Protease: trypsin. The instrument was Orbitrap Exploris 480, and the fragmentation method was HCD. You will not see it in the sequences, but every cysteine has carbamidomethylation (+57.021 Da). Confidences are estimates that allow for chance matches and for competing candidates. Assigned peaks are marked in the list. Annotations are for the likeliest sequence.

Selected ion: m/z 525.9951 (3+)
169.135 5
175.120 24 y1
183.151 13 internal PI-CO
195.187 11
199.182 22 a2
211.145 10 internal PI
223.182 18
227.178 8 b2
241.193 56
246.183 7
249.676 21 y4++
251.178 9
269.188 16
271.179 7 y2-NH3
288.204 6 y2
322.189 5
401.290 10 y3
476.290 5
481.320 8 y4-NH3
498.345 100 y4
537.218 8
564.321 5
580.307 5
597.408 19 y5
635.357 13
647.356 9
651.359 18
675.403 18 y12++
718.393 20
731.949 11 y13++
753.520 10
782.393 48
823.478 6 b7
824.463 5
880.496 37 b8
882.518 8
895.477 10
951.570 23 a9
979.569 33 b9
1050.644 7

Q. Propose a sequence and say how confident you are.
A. LLDRVPEGVVPILR
ID confidence: confident, 99%
Next best: none

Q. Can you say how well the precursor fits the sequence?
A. Calc. m/z 525.9909, error +8.0 ppm.

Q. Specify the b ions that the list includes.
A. b2, b7, b8 and b9.